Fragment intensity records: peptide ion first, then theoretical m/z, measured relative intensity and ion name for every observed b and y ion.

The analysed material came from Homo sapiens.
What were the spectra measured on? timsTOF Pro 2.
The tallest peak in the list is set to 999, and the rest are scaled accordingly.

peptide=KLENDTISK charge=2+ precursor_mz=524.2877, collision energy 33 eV
234.1448 821 y2
448.2766 370 y4
563.3035 780 y5
600.2988 561 b5
677.3464 999 y6
701.3464 602 b6
806.3890 561 y7
814.4305 575 b7
901.4625 616 b8
919.4731 739 y8

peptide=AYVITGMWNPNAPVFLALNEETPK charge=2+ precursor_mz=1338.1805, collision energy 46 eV
548.3079 888 b5
603.2985 666 y5
605.3293 500 b6
717.3414 588 y6
736.3698 999 b7
830.4254 721 y7
901.4625 511 y8
922.4492 488 b8
1014.5466 666 y9
1036.4921 877 b9
1318.6249 511 b12
1639.8690 411 y15

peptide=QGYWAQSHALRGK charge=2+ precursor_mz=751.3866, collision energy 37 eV
360.2354 594 y3
473.3195 245 y4
544.3566 307 y5
606.2671 608 b5
734.3256 454 b6
821.3577 391 b7
958.4166 426 b8
1029.4537 999 b9
1142.5377 587 b10

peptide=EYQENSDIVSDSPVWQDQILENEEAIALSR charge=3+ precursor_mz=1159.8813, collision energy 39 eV
262.1510 999 y2
446.2722 309 y4
550.2144 322 b4
630.3933 239 y6
743.3990 189 y13++
800.9125 336 y14++
888.4785 189 y8
979.4003 189 b8
1002.5214 170 y9
1078.4688 309 b9
1131.5641 216 y10
1200.5875 230 y21++
1244.6481 281 y11
1250.1217 166 y22++
1280.5277 143 b11
1367.5597 134 b12

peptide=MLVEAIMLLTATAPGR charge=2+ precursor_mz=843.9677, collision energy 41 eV
245.1318 439 b2
329.1932 655 y3
344.2002 999 b3
400.2303 775 y4
501.2780 637 y5
544.2800 344 b5
572.3151 310 y6
657.3640 181 b6
673.3628 362 y7
786.4468 568 y8
788.4045 379 b7
899.5309 301 y9
901.4886 474 b8
1014.5726 422 b9
1030.5714 568 y10
1115.6204 534 b10
1143.6554 77 y11
1343.7351 164 y13

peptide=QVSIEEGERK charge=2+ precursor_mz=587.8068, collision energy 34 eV
489.2780 999 y4
618.3206 756 y5
686.3356 551 b6
747.3632 794 y6
860.4472 653 y7
947.4792 999 y8
1046.5476 577 y9